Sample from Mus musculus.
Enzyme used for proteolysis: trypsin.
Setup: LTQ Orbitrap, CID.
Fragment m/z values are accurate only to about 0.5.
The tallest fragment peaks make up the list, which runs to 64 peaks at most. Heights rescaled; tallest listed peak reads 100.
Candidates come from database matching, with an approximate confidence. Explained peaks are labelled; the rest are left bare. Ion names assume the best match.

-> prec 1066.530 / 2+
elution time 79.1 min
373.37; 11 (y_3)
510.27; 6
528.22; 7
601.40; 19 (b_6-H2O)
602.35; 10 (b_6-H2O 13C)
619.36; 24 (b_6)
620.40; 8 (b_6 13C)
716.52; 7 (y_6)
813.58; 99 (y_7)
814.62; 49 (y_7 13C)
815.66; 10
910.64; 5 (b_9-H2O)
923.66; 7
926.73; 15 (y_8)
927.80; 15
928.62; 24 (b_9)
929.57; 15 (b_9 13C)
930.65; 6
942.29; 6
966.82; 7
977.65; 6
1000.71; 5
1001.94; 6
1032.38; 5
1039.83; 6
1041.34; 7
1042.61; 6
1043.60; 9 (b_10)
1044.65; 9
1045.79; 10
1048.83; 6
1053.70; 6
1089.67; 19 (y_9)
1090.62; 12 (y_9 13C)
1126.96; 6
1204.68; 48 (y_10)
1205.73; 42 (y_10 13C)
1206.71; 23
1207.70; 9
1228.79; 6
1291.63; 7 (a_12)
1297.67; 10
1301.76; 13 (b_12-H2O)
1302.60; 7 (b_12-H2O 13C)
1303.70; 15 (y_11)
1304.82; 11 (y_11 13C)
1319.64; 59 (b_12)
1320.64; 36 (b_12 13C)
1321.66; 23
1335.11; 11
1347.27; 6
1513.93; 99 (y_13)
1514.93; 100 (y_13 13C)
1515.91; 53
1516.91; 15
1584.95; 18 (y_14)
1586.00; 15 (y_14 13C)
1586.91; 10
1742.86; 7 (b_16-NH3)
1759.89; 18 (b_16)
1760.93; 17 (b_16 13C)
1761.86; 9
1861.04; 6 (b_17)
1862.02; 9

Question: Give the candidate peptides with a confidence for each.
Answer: SGGC(+57.02)WAPLVDYLPETITPR, 99%